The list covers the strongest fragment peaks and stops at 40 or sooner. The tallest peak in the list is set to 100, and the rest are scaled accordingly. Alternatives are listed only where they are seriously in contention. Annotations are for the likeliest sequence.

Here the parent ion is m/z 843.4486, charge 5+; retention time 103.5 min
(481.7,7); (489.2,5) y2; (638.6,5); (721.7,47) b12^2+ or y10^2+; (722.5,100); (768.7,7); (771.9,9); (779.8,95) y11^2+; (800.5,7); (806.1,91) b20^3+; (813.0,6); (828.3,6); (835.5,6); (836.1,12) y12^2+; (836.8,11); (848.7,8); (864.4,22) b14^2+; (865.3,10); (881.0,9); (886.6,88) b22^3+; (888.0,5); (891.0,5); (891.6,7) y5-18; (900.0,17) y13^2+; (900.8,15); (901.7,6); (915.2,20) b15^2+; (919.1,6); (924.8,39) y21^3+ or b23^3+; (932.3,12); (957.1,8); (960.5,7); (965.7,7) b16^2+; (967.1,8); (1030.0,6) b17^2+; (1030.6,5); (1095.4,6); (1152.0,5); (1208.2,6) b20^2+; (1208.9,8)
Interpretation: (+229.16)-HDIITLLGVGGHWVTTEENLQLDPPDSHC(+57.02)LFLK(+229.16) (confidence 90%)
Modified residues: a TMT 6/10/11-plex tag on the N-terminus, carbamidomethylation on C29 and a TMT 6/10/11-plex tag on K33 | Calculated monoisotopic mass: 4212.2083 Da | Precursor error: -0.4 ppm | Matched intensity: 62% | From protein: Quinone oxidoreductase-like protein 1 (Cryzl1, Q921W4) | Taxon: Mus musculus | Neutral mass: 4212.207 Da | Order taken from the database: H1-V14, E18-L20, D23-F31, L32-K33

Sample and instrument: The sample originates from Mus musculus. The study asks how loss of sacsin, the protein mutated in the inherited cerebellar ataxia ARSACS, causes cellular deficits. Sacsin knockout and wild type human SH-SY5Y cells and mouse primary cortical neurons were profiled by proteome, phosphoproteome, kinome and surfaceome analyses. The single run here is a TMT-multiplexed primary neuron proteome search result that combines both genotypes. Proteins were subjected to digestion with trypsin. How were the ions fragmented? By CID. Fragment m/z values are accurate only to about 0.5.